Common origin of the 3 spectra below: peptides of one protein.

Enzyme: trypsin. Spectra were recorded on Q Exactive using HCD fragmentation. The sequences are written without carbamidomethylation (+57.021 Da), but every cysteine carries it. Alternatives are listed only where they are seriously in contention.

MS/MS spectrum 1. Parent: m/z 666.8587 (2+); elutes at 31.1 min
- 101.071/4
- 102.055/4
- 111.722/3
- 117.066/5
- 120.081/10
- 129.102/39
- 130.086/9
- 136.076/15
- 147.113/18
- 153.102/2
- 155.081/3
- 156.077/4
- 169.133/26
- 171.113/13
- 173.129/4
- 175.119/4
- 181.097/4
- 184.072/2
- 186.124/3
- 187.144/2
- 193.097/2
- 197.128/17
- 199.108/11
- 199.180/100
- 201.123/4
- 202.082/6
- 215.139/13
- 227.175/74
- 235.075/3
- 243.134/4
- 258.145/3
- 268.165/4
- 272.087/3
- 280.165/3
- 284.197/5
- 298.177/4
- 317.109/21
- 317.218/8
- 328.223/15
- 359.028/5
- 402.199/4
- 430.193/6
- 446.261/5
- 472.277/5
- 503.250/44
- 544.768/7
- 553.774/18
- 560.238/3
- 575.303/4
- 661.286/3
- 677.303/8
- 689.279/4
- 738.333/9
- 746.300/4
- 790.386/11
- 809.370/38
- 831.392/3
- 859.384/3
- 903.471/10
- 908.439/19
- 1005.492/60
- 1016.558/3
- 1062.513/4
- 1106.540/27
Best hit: LITPVAM(diox)EEGLK (confidence 90%)
What each peak is:
- 102.055: imm. E
- 129.102: y(1)-H2O
- 130.086: y(1)-NH3
- 147.113: y(1)
- 169.133: PV-CO internal
- 171.113: VA internal
- 181.097: TP-H2O internal
- 187.144: IT-CO internal
- 197.128: PV internal
- 199.108: TP internal
- 199.180: a(2)
- 215.139: IT internal
- 227.175: b(2)
- 235.075: AM(diox) internal
- 268.165: PVA internal
- 280.165: TPV-H2O internal
- 298.177: TPV internal
- 317.218: y(3)
- 328.223: b(3)
- 446.261: y(4)
- 503.250: y(9)++
- 544.768: y(10)-H2O++
- 553.774: y(10)++
- 560.238: PVAM(diox)E internal
- 575.303: y(5)
- 689.279: PVAM(diox)EE internal
- 738.333: y(6)
- 809.370: y(7)
- 908.439: y(8)
- 1005.492: y(9)
- 1106.540: y(10)

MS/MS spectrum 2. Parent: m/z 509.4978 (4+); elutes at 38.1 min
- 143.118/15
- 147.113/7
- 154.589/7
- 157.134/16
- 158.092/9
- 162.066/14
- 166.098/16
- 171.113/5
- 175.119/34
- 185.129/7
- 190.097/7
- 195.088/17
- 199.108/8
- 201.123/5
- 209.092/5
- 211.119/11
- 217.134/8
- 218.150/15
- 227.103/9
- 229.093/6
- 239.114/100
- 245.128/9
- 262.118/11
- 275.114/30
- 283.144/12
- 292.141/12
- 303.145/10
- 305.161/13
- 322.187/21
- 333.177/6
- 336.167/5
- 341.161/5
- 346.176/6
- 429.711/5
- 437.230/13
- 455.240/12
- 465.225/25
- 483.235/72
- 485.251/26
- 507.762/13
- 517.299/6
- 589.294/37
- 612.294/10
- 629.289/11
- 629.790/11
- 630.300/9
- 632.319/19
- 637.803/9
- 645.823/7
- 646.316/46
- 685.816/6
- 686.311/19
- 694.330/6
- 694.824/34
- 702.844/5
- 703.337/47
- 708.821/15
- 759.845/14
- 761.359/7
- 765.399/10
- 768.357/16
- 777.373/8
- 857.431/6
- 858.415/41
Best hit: HTPFFNNYRPQ(deam)FYFR (confidence 99%)
What each peak is:
- 158.092: y(1)-NH3
- 171.113: TP-CO internal
- 175.119: y(1)
- 199.108: TP internal
- 211.119: a(2)
- 217.134: PF-CO internal
- 227.103: PQ(deam) internal
- 229.093: NN internal
- 239.114: b(2)
- 245.128: PF internal
- 262.118: FN internal
- 305.161: y(2)-NH3
- 322.187: y(2)
- 336.167: b(3)
- 346.176: TPF internal
- 429.711: y(6)++
- 455.240: a(4)
- 465.225: b(4)-H2O
- 483.235: b(4)
- 485.251: y(3)
- 507.762: y(7)++
- 589.294: y(8)++
- 612.294: b(5)-H2O
- 629.289: b(10)-NH3++
- 629.790: b(10)-NH3++ isotope
- 630.300: b(5)
- 632.319: y(4)
- 637.803: b(10)++
- 646.316: y(9)++
- 694.824: y(10)-NH3++
- 703.337: y(10)++
- 761.359: y(5)
- 768.357: y(11)-NH3++
- 858.415: y(6)

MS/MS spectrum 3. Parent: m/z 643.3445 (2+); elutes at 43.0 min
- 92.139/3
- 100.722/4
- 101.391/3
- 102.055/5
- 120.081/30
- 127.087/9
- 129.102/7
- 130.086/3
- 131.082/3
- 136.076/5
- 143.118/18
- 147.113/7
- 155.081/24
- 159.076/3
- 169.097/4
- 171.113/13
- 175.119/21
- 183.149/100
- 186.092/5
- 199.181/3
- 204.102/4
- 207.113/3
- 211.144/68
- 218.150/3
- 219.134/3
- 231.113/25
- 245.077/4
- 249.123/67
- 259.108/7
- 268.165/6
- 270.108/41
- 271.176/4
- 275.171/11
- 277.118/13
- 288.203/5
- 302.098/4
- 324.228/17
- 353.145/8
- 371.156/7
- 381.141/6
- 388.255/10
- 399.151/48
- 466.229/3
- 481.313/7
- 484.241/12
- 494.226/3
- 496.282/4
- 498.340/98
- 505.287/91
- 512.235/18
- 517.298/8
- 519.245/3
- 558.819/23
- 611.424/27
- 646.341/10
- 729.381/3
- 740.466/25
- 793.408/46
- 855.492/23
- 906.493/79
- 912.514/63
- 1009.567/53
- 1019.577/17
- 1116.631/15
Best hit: EFPGDEIPIIR (confidence 99%)
What each peak is:
- 102.055: a(1)
- 120.081: imm. F
- 127.087: PG-CO internal
- 155.081: PG internal
- 175.119: y(1)
- 183.149: IP-CO internal
- 211.144: IP internal
- 245.077: DE internal
- 249.123: a(2)
- 259.108: b(2)-H2O
- 270.108: PGD internal
- 271.176: y(2)-NH3
- 277.118: b(2)
- 288.203: y(2)
- 302.098: GDE internal
- 324.228: IPI internal
- 399.151: PGDE internal
- 481.313: y(4)-NH3
- 496.282: y(9)-H2O++
- 498.340: y(4)
- 505.287: y(9)++
- 512.235: PGDEI internal
- 611.424: y(5)
- 740.466: y(6)
- 855.492: y(7)
- 912.514: y(8)
- 1009.567: y(9)

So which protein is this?
Elongation factor Tu (tuf, A3DJ00, Acetivibrio thermocellus).

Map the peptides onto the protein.
EFPGDEIPIIR (162-172), HTPFFNNYRPQFYFR (326-340), LITPVAMEEGLK (369-380).

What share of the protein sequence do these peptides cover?
The covered part amounts to 38 of 400 residues (10%).